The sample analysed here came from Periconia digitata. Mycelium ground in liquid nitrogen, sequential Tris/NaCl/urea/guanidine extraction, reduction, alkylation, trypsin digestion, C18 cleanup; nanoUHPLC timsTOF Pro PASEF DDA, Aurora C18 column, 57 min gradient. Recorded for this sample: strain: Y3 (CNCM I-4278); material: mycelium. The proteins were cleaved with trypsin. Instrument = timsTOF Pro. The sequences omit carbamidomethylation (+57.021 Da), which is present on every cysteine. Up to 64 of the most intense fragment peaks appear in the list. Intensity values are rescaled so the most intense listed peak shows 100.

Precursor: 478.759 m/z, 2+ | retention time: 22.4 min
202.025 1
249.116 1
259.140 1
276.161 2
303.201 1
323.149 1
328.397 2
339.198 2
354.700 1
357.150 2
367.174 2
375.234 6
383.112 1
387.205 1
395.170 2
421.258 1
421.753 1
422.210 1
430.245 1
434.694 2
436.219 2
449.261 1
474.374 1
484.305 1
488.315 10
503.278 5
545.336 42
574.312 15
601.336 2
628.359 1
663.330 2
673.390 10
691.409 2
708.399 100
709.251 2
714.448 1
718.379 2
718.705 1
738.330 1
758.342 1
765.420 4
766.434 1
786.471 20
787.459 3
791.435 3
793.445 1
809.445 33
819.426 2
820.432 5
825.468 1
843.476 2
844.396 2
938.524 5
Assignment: FTYGIVTR
P(correct): 99%
Mods: none | Calculated monoisotopic mass: 955.5127 Da | Bonds covered: 6 of 7 | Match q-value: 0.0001 | Species: Periconia digitata | Observed mass: 955.503 Da | Residues the ladder does not order: T7-R8
Fragment annotation: 276.161 -> y2, 375.234 -> y3, 488.315 -> y4, 545.336 -> y5, 708.399 -> y6, 354.700 -> y6++, 809.445 -> y7, 259.140 -> y2-NH3, 791.435 -> y7-H2O